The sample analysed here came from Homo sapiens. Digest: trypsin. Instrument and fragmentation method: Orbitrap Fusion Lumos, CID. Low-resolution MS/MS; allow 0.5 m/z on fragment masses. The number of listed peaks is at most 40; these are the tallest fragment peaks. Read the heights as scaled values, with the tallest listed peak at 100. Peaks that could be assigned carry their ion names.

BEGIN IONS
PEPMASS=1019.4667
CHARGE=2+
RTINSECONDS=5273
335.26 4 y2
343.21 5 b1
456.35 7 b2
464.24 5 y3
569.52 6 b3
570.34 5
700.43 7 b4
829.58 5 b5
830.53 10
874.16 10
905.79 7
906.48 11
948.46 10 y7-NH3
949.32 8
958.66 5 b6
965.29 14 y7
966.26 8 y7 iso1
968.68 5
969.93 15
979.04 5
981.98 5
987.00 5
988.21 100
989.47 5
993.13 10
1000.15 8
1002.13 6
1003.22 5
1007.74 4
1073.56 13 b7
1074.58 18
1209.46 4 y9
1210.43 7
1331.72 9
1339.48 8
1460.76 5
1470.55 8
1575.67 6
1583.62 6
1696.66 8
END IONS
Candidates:
- (tmt)-LLLMEEDQEEDEC(cam)R (prob. 99%)
PTMs: a TMT 6/10/11-plex tag on the N-terminus and carbamidomethylation on C13; Monoisotopic mass: 2036.9234 Da; Share of listed intensity explained: 24%; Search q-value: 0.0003; From protein: Tetratricopeptide repeat protein 12 (TTC12, Q9H892); Species: Homo sapiens; Observed mass: 2036.919 Da; Stretches of unproven order: Q8-D11, C13-R14